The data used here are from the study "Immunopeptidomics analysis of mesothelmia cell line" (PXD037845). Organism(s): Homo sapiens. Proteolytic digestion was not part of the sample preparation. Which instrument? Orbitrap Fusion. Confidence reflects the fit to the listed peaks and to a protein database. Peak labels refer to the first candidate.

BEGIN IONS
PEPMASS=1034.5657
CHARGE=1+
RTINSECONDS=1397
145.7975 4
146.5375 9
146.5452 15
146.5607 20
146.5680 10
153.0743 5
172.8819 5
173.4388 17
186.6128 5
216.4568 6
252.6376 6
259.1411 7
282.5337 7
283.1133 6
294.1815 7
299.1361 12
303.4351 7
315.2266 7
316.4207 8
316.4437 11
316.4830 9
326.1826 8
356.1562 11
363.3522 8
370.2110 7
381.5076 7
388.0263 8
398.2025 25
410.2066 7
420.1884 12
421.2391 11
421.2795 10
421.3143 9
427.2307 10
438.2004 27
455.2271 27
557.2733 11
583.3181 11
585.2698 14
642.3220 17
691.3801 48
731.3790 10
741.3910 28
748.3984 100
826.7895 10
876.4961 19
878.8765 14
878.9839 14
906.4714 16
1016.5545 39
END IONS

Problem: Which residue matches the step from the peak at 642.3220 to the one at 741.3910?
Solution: A gap of 99.0690 fits valine (V), residue mass 99.0684.

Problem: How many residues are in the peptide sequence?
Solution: Its length is 10 residues.

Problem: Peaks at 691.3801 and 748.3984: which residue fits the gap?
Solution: Spacing 57.0183 -> glycine (G), residue mass 57.0215.

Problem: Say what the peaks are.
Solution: 748.3984 y7, 691.3801 y6, 1016.5545 parent-H2O, 741.3910 b8, 398.2025 PSNV internal, 876.4961 y8, 642.3220 b7, 299.1361 PSN internal, 356.1562 GPSN internal, 731.3790 y7-NH3, 370.2110 KGPS internal, 294.1815 y2

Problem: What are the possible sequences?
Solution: GTKGPSNVFK
Estimated confidence: 99%
Close rivals: none found

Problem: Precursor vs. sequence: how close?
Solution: The error is +2.7 ppm relative to the theoretical m/z of 1034.5629.

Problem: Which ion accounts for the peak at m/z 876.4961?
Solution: The ion y8 accounts for m/z 876.4961: the last 8 residues (KGPSNVFK), charge 1+.

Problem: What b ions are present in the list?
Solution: b7 and b8.

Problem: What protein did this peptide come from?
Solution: Exosome RNA helicase MTR4 (MTREX, P42285), residues 367 to 376.